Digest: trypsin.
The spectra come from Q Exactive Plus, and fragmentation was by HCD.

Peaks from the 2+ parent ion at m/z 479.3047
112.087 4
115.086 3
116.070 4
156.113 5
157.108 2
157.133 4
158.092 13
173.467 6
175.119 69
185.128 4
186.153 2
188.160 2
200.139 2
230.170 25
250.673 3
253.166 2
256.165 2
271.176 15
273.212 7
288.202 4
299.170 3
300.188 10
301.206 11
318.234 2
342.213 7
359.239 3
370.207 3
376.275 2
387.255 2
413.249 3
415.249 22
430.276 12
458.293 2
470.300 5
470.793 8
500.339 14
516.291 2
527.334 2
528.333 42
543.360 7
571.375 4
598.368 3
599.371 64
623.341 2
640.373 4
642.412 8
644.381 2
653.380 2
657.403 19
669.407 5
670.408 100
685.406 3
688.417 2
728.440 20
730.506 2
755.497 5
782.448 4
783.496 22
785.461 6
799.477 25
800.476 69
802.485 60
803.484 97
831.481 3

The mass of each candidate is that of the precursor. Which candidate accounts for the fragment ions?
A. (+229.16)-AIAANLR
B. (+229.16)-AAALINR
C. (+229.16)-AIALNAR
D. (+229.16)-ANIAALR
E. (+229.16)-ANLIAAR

D - (+229.16)-ANIAALR. How many b and y ions does each candidate match? 6 for A, 4 for B, 4 for C, 12 for D and 8 for E.

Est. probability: 0.85
Other candidates: (+229.16)-ANLAALR, 0.10
Assignments for the leading candidate:
* 112.087 = imm R-NH3
* 157.108 = y1-H2O
* 157.133 = int(IA-CO)
* 158.092 = y1-NH3
* 175.119 = y1
* 185.128 = int(IA)
* 230.170 = intact tag
* 256.165 = int(IAA)
* 271.176 = y2-NH3
* 273.212 = a1
* 288.202 = y2
* 299.170 = int(NIA)
* 301.206 = b1
* 342.213 = y3-NH3
* 359.239 = y3
* 370.207 = int(NIAA)
* 387.255 = a2
* 413.249 = y4-NH3
* 415.249 = b2
* 430.276 = y4
* 470.300 = precursor-H2O^2
* 470.793 = precursor-NH3^2
* 500.339 = a3
* 528.333 = b3
* 543.360 = y5
* 571.375 = a4
* 599.371 = b4
* 640.373 = y6-NH3
* 642.412 = a5
* 653.380 = b5-NH3
* 657.403 = y6
* 670.408 = b5
* 755.497 = a6
* 783.496 = b6